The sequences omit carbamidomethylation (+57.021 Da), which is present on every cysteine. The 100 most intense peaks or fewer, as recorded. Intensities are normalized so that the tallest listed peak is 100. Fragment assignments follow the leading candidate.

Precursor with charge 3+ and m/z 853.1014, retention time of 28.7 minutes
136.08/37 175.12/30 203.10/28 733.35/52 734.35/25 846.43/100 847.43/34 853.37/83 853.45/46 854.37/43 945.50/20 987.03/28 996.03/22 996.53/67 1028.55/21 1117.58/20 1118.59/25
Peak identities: 136.08: Y immonium, 175.12: y1, 203.10: b2, 733.35: y6, 734.35: y6 13C, 846.43: y7, 847.43: y7 13C, 945.50: y8, 987.03: y19-18(2+), 996.03: y19(2+), 1117.58: y10, 1118.59: y10 13C
Likeliest peptide: TTYSNPPTHGATIVATVLNSDELR (confidence 90%)
Molecular formula: C110H177N31O39
Calculated mass: 2556.2820 Da
Precursor error: +0.1 ppm
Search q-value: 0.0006
Stretches of unproven order: Y3-N5, P6-V14, A15-T16, N19-L23

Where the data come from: The sample: material: biological traces on historical clothing; extract: SDS-PAGE single band, trypsin digest. Protein cleavage by trypsin. Measurements were performed with Orbitrap Astral as the instrument.